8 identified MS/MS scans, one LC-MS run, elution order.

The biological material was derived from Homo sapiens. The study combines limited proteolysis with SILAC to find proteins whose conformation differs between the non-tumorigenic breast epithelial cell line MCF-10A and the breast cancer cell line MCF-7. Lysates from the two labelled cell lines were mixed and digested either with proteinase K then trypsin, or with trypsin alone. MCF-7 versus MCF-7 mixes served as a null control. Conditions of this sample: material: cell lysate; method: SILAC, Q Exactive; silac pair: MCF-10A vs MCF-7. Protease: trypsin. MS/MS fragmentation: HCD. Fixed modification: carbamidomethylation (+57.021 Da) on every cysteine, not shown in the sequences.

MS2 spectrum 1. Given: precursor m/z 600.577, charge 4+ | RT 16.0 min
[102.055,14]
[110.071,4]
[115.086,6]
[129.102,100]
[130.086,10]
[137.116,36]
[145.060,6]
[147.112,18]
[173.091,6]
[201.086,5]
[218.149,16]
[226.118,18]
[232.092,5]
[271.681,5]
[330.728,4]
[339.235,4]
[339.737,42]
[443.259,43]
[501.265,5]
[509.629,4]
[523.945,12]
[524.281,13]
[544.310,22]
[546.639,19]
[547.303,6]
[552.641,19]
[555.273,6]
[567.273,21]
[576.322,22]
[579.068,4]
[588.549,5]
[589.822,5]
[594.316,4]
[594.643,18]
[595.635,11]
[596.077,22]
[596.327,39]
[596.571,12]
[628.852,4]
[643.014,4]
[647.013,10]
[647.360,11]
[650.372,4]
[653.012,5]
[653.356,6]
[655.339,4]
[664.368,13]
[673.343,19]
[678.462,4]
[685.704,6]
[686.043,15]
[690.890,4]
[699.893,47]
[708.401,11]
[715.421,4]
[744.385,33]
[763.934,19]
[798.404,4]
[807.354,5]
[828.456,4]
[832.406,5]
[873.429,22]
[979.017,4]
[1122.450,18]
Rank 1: SGSLKKRKQNEAAKEAETPQAK
Probability correct: 99%
Molecular formula: C100H175N33O35
Bond coverage: 14 of 21
Measured neutral mass: 2398.279 Da
Marked peaks: 102.055 -> imm(E) | 129.102 -> y1-H2O | 130.086 -> y1-NH3 | 145.060 -> b2 | 147.112 -> y1 | 173.091 -> internal EA-CO | 201.086 -> internal EA | 218.149 -> y2 | 226.118 -> internal PQ | 232.092 -> b3 | 443.259 -> y4 | 501.265 -> y9^2 | 509.629 -> b14^3 | 544.310 -> y5 | 552.641 -> b15^3 | 576.322 -> b16^3 | 596.077 -> p-H2O^4 | 596.327 -> p-NH3^4 | 628.852 -> b11^2 | 643.014 -> y17^3 | 653.012 -> b18^3 | 655.339 -> y6-H2O | 664.368 -> b12^2 | 673.343 -> y6 | 685.704 -> y18^3 | 690.890 -> b13-H2O^2 | 699.893 -> b13^2 | 744.385 -> y7 | 763.934 -> b14^2 | 828.456 -> b15^2 | 873.429 -> y8 | 979.017 -> b18^2

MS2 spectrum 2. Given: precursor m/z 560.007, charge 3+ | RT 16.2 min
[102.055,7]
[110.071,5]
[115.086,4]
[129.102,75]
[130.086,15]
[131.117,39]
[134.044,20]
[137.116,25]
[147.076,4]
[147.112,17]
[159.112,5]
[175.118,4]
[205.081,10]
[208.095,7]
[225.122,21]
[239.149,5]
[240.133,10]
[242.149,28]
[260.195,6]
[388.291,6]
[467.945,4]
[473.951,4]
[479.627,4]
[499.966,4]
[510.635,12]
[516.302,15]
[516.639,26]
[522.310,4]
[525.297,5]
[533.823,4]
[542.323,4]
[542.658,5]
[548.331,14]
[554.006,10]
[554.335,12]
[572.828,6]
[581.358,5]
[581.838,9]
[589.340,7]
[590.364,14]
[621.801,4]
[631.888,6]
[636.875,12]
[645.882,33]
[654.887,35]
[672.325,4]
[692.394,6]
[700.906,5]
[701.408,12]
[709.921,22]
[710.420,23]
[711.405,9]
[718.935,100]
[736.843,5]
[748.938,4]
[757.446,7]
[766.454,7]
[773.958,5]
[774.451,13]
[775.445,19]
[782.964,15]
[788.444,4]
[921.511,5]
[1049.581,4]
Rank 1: LQKEIERHKQKIK
Probability correct: 99%
Molecular formula: C74H132N24O20
Bond coverage: 9 of 12
Measured neutral mass: 1676.999 Da
Marked peaks: 102.055 -> imm(E) | 110.071 -> imm(H) | 129.102 -> y1-H2O | 130.086 -> y1-NH3 | 147.112 -> y1 | 225.122 -> b2-NH3 | 242.149 -> b2 | 260.195 -> y2 | 388.291 -> y3 | 479.627 -> y11^3 | 522.310 -> y12^3 | 533.823 -> y8^2 | 554.006 -> p-H2O^3 | 554.335 -> p-NH3^3 | 572.828 -> b9-H2O^2 | 581.358 -> y9-H2O^2 | 581.838 -> b9^2 | 590.364 -> y9^2 | 645.882 -> y10-H2O^2 | 654.887 -> y10^2 | 700.906 -> b11-H2O^2 | 710.420 -> y11-NH3^2 | 718.935 -> y11^2 | 757.446 -> b12-H2O^2 | 766.454 -> b12^2 | 773.958 -> y12-H2O^2 | 774.451 -> y12-NH3^2 | 782.964 -> y12^2

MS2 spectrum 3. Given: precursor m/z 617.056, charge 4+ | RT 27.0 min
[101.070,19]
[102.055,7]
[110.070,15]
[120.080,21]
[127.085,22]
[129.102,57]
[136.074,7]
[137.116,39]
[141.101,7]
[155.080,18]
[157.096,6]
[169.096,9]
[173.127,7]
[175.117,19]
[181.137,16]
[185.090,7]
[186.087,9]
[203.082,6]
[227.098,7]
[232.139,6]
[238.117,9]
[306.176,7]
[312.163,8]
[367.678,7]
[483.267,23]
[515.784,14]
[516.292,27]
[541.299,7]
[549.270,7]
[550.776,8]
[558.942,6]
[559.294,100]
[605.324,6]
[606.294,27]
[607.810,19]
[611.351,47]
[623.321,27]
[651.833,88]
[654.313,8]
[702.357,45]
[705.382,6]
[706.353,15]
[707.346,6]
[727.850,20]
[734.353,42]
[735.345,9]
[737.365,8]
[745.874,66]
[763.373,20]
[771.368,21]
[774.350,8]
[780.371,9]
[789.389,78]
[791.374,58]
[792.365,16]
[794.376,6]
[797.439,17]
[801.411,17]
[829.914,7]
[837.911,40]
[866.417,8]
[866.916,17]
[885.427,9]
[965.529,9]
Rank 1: FRTGSGQGPSSTGQPGRGFQSGVGR
Probability correct: 99%
Molecular formula: C102H161N37O35
Bond coverage: 12 of 24
Measured neutral mass: 2464.195 Da
Marked peaks: 101.070 -> imm(Q) | 120.080 -> imm(F) | 127.085 -> internal GP-CO | 129.102 -> internal GV-CO | 155.080 -> internal GP | 157.096 -> internal GV | 175.117 -> y1 | 185.090 -> internal PS | 186.087 -> internal GQ | 232.139 -> y2 | 367.678 -> b7^2 | 549.270 -> b5 | 550.776 -> y11-NH3^2 | 558.942 -> y17^3 | 559.294 -> y11^2 | 606.294 -> b6 | 623.321 -> y12^2 | 651.833 -> y13^2 | 702.357 -> y14^2 | 734.353 -> b7 | 737.365 -> y15-NH3^2 | 745.874 -> y15^2 | 774.350 -> b8-NH3 | 780.371 -> y16-H2O^2 | 789.389 -> y16^2 | 791.374 -> b8 | 837.911 -> y17^2 | 866.417 -> y18^2 | 866.916 -> y18^2+i

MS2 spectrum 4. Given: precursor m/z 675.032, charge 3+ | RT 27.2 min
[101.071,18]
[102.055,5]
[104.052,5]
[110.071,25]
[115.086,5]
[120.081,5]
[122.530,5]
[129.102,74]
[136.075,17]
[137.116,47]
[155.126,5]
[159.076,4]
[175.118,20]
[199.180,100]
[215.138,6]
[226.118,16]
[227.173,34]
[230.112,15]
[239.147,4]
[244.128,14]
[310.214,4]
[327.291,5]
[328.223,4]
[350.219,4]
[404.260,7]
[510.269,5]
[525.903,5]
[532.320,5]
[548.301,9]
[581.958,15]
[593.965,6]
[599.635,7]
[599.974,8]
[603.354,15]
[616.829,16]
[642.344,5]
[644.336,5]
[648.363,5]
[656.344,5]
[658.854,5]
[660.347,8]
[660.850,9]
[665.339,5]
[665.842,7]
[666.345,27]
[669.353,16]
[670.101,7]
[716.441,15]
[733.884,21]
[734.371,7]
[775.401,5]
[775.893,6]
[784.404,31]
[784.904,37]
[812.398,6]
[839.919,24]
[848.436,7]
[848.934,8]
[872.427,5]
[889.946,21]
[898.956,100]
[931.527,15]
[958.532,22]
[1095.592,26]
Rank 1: LITQTFSHHNQLAQKTR
Probability correct: 99%
Molecular formula: C88H143N29O26
Bond coverage: 13 of 16
Measured neutral mass: 2022.074 Da
Marked peaks: 101.071 -> imm(Q) | 110.071 -> imm(H) | 120.081 -> imm(F) | 175.118 -> y1 | 199.180 -> a2 | 215.138 -> internal IT | 227.173 -> b2 | 230.112 -> internal TQ | 310.214 -> b3-H2O | 328.223 -> b3 | 404.260 -> y3 | 532.320 -> y4 | 548.301 -> y9^2 | 603.354 -> y5 | 616.829 -> y10^2 | 660.347 -> y11^2 | 660.850 -> y11^2+i | 669.353 -> p-NH3^3 | 716.441 -> y6 | 733.884 -> y12^2 | 775.401 -> y13-H2O^2 | 775.893 -> y13-NH3^2 | 784.404 -> y13^2 | 784.904 -> y13^2+i | 839.919 -> y14-NH3^2 | 848.436 -> y14^2 | 848.934 -> y14^2+i | 889.946 -> y15-H2O^2 | 898.956 -> y15^2 | 958.532 -> y8 | 1095.592 -> y9

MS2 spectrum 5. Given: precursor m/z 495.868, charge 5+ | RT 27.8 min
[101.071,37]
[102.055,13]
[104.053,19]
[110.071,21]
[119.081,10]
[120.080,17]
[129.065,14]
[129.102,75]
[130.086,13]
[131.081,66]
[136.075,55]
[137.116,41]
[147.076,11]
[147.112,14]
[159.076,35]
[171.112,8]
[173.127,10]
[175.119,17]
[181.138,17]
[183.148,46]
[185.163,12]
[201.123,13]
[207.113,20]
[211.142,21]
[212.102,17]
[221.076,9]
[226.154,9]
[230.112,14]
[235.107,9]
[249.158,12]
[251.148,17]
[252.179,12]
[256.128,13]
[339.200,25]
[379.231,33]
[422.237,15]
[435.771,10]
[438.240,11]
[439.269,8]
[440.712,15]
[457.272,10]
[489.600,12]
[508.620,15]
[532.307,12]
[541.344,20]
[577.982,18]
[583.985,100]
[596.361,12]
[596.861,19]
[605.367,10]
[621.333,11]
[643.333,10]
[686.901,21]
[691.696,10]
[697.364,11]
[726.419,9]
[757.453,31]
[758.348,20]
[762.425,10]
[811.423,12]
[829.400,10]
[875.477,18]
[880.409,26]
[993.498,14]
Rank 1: SAPIQTQPEARPEAELPKKQEK
Probability correct: 90%
Molecular formula: C107H179N31O36
Bond coverage: 8 of 21
Measured neutral mass: 2474.304 Da
Marked peaks: 101.071 -> imm(Q) | 102.055 -> imm(E) | 129.102 -> y1-H2O | 130.086 -> y1-NH3 | 131.081 -> a2 | 147.112 -> y1 | 159.076 -> b2 | 256.128 -> b3 | 339.200 -> internal PIQ | 379.231 -> y6^2 | 435.771 -> y7^2 | 508.620 -> y13^3 | 532.307 -> y4 | 583.985 -> y15^3 | 757.453 -> y6 | 762.425 -> y13^2 | 875.477 -> y15^2

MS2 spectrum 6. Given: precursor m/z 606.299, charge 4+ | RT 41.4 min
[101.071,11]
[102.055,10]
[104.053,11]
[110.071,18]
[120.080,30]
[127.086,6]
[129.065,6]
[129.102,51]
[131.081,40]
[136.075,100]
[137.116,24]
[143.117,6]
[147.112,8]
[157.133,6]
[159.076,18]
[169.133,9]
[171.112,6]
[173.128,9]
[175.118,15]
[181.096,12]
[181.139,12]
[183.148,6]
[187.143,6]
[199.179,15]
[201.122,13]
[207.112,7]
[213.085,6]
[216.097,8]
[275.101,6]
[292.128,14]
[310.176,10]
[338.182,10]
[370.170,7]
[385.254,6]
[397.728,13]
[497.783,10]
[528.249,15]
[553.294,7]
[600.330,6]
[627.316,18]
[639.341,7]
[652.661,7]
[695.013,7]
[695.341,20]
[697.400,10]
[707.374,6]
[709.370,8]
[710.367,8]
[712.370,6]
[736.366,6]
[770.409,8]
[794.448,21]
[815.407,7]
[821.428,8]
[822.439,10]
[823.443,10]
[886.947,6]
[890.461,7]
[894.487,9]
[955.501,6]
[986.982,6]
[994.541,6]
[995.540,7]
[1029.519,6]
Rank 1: SAYQEAMDISKKEM(+15.99)PPTNPIR
Probability correct: 90%
Molecular formula: C103H168N28O35S2
Bond coverage: 9 of 20
Measured neutral mass: 2421.167 Da
Marked peaks: 101.071 -> imm(Q) | 102.055 -> imm(E) | 104.053 -> imm(M) | 131.081 -> a2 | 136.075 -> imm(Y) | 159.076 -> b2 | 175.118 -> y1 | 385.254 -> y3 | 397.728 -> y7^2 | 697.400 -> y6 | 707.374 -> y12^2 | 794.448 -> y7 | 821.428 -> y14^2 | 886.947 -> y15^2 | 986.982 -> y17^2

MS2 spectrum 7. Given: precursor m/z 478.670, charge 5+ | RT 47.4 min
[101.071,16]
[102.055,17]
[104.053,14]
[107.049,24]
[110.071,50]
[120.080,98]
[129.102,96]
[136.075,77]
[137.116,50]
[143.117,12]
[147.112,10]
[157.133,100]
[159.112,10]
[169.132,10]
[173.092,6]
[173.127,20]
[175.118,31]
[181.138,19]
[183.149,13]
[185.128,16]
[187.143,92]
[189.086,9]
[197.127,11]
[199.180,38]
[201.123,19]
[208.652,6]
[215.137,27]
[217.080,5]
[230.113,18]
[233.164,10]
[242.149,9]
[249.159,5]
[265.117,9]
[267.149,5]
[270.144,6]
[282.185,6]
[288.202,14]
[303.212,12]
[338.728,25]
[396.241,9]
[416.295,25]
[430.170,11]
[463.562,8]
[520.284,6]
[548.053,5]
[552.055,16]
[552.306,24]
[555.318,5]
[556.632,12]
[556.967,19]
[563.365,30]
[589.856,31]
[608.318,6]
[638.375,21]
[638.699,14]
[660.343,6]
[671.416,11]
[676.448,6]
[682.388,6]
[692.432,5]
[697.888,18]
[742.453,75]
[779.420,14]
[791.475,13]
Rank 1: ALYEHLTAKNTKLDDLFLKR
Probability correct: 90%
Molecular formula: C109H177N29O31
Bond coverage: 7 of 19
Measured neutral mass: 2388.314 Da
Marked peaks: 102.055 -> imm(E) | 110.071 -> imm(H) | 120.080 -> imm(F) | 136.075 -> imm(Y) | 157.133 -> a2 | 175.118 -> y1 | 185.128 -> b2 | 208.652 -> y3^2 | 282.185 -> y4^2 | 303.212 -> y2 | 338.728 -> y5^2 | 396.241 -> y6^2 | 416.295 -> y3 | 430.170 -> internal YEH | 563.365 -> y4 | 676.448 -> y5 | 791.475 -> y6

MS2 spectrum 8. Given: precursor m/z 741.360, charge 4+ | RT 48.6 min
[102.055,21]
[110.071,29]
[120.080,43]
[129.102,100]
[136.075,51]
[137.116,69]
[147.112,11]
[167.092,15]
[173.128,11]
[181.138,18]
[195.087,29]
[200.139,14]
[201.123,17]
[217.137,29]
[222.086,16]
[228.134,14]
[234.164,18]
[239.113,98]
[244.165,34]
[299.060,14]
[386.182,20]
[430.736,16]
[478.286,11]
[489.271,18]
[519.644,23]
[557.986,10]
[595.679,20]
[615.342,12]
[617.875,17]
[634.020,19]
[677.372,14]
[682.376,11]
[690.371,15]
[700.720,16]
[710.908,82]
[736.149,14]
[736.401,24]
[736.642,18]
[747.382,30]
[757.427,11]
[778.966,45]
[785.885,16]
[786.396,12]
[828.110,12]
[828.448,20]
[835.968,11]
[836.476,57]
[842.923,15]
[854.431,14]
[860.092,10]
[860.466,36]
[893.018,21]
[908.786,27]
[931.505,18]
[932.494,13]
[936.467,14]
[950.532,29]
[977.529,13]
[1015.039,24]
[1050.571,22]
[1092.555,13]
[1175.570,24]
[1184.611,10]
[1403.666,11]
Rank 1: THFGGGKTTGFGMIYDSLDYAKKNEPK
Probability correct: 90%
Molecular formula: C133H200N34O41S
Bond coverage: 10 of 26
Measured neutral mass: 2961.411 Da
Marked peaks: 102.055 -> imm(E) | 110.071 -> imm(H) | 120.080 -> imm(F) | 129.102 -> y1-H2O | 136.075 -> imm(Y) | 147.112 -> y1 | 239.113 -> b2 | 244.165 -> y2 | 386.182 -> b3 | 489.271 -> y8^2 | 615.342 -> y5 | 785.885 -> y13^2 | 786.396 -> b8 | 908.786 -> y25^3 | 936.467 -> y16^2 | 977.529 -> y8 | 1092.555 -> y9